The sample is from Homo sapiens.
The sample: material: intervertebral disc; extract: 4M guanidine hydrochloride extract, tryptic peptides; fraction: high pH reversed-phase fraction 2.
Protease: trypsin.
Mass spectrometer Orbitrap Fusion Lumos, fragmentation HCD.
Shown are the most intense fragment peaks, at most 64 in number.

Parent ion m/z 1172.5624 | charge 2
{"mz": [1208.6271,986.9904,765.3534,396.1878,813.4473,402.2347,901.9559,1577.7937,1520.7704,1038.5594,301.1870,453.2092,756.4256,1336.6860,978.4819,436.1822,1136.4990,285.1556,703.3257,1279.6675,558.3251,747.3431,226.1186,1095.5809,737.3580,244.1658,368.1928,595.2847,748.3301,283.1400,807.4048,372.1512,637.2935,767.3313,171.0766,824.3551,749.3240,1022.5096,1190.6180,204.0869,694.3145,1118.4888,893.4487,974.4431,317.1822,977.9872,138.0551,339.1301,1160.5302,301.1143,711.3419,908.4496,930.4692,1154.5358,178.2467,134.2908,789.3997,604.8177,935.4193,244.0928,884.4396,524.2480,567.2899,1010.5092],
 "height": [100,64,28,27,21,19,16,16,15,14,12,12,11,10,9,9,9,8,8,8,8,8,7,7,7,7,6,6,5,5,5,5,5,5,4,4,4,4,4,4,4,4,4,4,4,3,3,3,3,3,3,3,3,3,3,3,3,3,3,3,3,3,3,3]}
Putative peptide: GDAGAP[Oxidation]GPQGPSGAP[Oxidation]GPQGPTGVTGPK
Certainty: very likely
Not ruled out: none found
PTMs: oxidation on P6 and oxidation on P15; Elemental formula: C98H154N30O37; Mass error: +0.5 ppm; Explained intensity: 76%; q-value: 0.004; Protein match: Collagen alpha-1(II) chain (COL2A1, P02458); Protein positions: 858-884; Taxon: Homo sapiens; Measured neutral mass: 2343.110 Da
Fragment ions: [(244.1658, "y2"), (301.1870, "y3"), (402.2347, "y4"), (558.3251, "y6"), (756.4256, "y8"), (813.4473, "y9"), (1038.5594, "y11"), (1095.5809, "y12"), (1208.6271, "y13"), (604.8177, "y13++"), (1279.6675, "y14"), (1336.6860, "y15"), (1520.7704, "y17"), (1577.7937, "y18"), (789.3997, "y18++"), (901.9559, "y20++"), (930.4692, "y21++"), (986.9904, "y22++"), (1022.5096, "y23++"), (244.0928, "b3"), (301.1143, "b4"), (372.1512, "b5"), (767.3313, "b9"), (824.3551, "b10"), (1136.4990, "b14"), (1190.6180, "y13-H2O"), (893.4487, "y20-NH3++"), (977.9872, "y22-H2O++"), (978.4819, "y22-NH3++"), (749.3240, "b9-H2O"), (1118.4888, "b14-H2O"), (171.0766, "int. P[Oxidation]G"), (226.1186, "int. PQ"), (283.1400, "int. GPQ"), (396.1878, "int. P[Oxidation]GPQ"), (453.2092, "int. P[Oxidation]GPQG"), (524.2480, "int. PQGPSG")]